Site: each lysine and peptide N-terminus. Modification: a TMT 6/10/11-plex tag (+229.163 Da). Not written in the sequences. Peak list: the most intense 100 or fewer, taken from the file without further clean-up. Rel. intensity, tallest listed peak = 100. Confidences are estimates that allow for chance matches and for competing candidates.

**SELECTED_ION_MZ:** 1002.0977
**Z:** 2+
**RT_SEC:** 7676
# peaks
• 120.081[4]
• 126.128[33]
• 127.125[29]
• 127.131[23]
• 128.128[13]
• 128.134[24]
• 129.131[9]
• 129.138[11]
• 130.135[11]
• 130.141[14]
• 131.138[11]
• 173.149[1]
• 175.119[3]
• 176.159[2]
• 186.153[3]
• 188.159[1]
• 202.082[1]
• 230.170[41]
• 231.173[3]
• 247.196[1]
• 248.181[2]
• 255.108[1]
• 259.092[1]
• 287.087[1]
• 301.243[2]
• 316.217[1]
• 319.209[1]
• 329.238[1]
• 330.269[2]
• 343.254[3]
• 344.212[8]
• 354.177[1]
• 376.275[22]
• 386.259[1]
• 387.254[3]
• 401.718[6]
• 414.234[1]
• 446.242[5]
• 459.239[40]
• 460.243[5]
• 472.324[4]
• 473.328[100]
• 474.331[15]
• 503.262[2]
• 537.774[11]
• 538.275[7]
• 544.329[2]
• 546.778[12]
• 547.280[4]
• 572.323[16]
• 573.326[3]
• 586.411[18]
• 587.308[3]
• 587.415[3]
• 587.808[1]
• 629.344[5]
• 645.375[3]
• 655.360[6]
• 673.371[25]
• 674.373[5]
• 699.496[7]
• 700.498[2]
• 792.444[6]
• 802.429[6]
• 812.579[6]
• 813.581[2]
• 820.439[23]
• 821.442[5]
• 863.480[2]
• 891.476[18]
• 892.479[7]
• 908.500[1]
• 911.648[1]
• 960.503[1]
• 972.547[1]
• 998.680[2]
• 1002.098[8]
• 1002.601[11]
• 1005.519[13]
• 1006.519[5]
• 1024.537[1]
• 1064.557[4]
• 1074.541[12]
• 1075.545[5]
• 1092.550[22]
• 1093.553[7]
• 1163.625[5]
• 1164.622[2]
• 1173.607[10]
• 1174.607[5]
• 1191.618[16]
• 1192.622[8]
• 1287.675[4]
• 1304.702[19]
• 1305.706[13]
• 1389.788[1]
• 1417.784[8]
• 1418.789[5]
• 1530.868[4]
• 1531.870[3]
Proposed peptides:
  NDLTFANSVLLLPK, probability 99%
Mods: only the fixed ones
Elemental formula: C87[13C]8H157N19[15N]2O25
Mass error: -3.0 ppm
Explained intensity: 89%
Bond coverage: 13 of 13
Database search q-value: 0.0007
Protein match: Maltase A3 (Mal-A3, P07192)
Organism: Drosophila melanogaster
Order not fixed by the main ion series: none
Interpreted peaks: 376.275 [y1]; 473.328 [y2]; 586.411 [y3]; 699.496 [y4]; 812.579 [y5]; 911.648 [y6]; 998.680 [y7]; 344.212 [b1]; 459.239 [b2]; 572.323 [b3]; 673.371 [b4]; 820.439 [b5]; 891.476 [b6]; 1005.519 [b7]; 1092.550 [b8]; 1191.618 [b9]; 1304.702 [b10]; 1417.784 [b11]; 1530.868 [b12]; 655.360 [b4-H2O]; 802.429 [b5-H2O]; 1074.541 [b8-H2O]; 1173.607 [b9-H2O]; 1287.675 [b10-NH3]; 316.217 [a1]; 544.329 [a3]; 645.375 [a4]; 792.444 [a5]; 863.480 [a6]; 1064.557 [a8]; 1163.625 [a9]; 1389.788 [a11]; 1002.098 [prec²⁺]; 202.082 [NS internal]; 414.234 [NSVL internal]; 120.081 [immonium F]; 230.170 [intact tag]; 126.128 [reporter ion]; 127.125 [reporter ion]; 127.131 [reporter ion]; 128.128 [reporter ion]; 128.134 [reporter ion]; 129.131 [reporter ion]; 129.138 [reporter ion]; 130.135 [reporter ion]; 130.141 [reporter ion]; 131.138 [reporter ion]; 231.173 [intact tag 13C]; 460.243 [b2 13C]; 474.331 [y2 13C]; 573.326 [b3 13C]; 587.415 [y3 13C]; 674.373 [b4 13C]; 700.498 [y4 13C]; 813.581 [y5 13C]; 821.442 [b5 13C]; 892.479 [b6 13C]; 1002.601 [prec²⁺ 13C]; 1006.519 [b7 13C]; 1075.545 [b8-H2O 13C]; 1093.553 [b8 13C]; 1164.622 [a9 13C]; 1174.607 [b9-H2O 13C]; 1192.622 [b9 13C]; 1305.706 [b10 13C]; 1418.789 [b11 13C]; 1531.870 [b12 13C]

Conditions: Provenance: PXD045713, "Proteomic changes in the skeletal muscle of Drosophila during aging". The sample derives from Drosophila melanogaster. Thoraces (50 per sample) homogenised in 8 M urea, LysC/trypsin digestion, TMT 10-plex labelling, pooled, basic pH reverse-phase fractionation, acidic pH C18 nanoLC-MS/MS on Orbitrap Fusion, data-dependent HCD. The sample: run type: fraction series; strain: w1118; material: thorax (skeletal muscle), male; mixed conditions: age 1 week and 8 weeks; fraction: 7. Cleaved with trypsin. MS instrument: Orbitrap Fusion | fragmentation: HCD.